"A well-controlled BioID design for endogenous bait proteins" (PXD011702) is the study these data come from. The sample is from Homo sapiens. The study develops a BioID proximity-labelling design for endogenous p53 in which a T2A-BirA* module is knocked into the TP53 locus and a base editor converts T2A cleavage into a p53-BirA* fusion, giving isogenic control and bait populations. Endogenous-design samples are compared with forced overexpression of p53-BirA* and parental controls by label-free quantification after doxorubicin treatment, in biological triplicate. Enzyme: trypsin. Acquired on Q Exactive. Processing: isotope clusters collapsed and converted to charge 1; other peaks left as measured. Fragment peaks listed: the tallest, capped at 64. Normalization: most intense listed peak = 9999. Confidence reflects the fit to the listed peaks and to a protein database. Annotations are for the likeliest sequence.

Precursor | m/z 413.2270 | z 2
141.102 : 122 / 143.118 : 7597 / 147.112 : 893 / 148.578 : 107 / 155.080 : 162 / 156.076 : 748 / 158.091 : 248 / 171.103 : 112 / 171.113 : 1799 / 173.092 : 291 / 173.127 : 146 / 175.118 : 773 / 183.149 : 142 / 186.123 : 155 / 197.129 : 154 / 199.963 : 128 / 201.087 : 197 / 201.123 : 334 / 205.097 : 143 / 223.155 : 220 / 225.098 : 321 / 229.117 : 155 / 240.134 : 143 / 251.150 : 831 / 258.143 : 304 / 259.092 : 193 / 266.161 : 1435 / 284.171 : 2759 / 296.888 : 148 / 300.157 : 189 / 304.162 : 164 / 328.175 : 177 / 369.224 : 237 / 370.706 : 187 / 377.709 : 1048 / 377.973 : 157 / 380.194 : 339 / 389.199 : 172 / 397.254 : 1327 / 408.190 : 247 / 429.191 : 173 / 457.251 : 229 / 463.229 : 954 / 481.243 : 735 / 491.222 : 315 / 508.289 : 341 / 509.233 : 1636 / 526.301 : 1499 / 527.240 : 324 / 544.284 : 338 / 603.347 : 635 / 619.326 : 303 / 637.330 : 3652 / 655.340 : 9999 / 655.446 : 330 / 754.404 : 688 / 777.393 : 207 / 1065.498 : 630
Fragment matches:
mz,ion
147.112,y1
284.171,y2
397.254,y3
526.301,y4
655.340,y5
328.175,y5++
754.404,y6
377.709,y6++
171.113,b2
300.157,b3
429.191,b4
266.161,y2-H2O
508.289,y4-H2O
637.330,y5-H2O
143.118,a2
201.123,internal VE-CO
223.155,internal LH-CO
229.117,internal VE
251.150,internal LH
259.092,internal EE
380.194,internal ELH
509.233,internal EELH
Putative peptide: AVEELHK (confident)
Elemental formula: C36H60N10O12 | Precursor mass error: +0.3 ppm | Explained intensity: 78% | Bond coverage: 6 of 6 | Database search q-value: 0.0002 | From protein: Nucleoprotein TPR (TPR, P12270) | Residues: 306-312 | Protein's organism: Homo sapiens | Neutral mass: 824.439 Da | Residues whose order the peaks leave open: none